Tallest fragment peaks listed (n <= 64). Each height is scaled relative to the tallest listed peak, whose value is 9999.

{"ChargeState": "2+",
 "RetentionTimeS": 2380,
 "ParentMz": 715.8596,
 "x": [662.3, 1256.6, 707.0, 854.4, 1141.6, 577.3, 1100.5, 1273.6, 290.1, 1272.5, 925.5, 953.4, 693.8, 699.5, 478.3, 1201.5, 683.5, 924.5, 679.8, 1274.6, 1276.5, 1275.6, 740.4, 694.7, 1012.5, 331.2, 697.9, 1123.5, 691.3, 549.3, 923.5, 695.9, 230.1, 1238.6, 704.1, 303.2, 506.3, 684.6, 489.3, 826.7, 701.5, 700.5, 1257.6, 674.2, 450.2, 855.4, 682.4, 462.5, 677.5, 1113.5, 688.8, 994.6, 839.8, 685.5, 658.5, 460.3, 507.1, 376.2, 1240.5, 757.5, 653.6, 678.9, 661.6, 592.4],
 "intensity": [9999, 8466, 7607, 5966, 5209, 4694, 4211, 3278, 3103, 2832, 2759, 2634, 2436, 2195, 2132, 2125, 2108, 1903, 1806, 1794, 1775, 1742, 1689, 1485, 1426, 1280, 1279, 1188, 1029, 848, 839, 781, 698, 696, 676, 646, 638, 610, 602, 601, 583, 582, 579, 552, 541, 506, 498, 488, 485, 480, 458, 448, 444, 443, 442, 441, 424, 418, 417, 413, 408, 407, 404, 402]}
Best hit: (tmt)-TFVYNASEDR (prob. 99%)
Mods: a TMT 6/10/11-plex tag on the N-terminus | Precursor error: +0.4 ppm | Explained intensity: 55% | Protein: Deubiquitinating protein VCPIP1 (VCPIP1, Q96JH7) | Taxon: Homo sapiens
Fragment matches:
m/z 290.1: y2
m/z 303.2: a1
m/z 331.2: b1
m/z 450.2: a2
m/z 460.3: b2-H2O
m/z 478.3: b2
m/z 506.3: y4
m/z 549.3: a3
m/z 577.3: b3 or y5
m/z 674.2: y6-NH3
m/z 691.3: y6
m/z 707.0: prec-H2O^2+
m/z 740.4: b4
m/z 854.4: y7
m/z 855.4: y7 isotope
m/z 925.5: b6
m/z 953.4: y8
m/z 994.6: b7-H2O
m/z 1012.5: b7
m/z 1100.5: y9
m/z 1113.5: a8
m/z 1123.5: b8-H2O
m/z 1141.6: b8
m/z 1238.6: b9-H2O
m/z 1256.6: b9
m/z 1257.6: b9 isotope

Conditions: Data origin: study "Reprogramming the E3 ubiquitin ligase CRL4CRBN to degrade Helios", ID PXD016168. Species sampled: Homo sapiens. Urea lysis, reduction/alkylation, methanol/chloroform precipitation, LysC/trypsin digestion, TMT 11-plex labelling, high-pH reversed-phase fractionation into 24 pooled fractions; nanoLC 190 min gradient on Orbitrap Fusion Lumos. Conditions of this sample: run type: fraction series; strain: Jurkat; material: cells; health: T-cell acute lymphoblastic leukemia cell line; time: 4 hours; tmt channels: vehicle (DMSO) x3, ALV1 1 µM, ALV2 1 µM; fraction: 4. Protease: trypsin. Measured on Orbitrap Fusion Lumos (CID). MS2 resolution: low (0.5 m/z tolerance).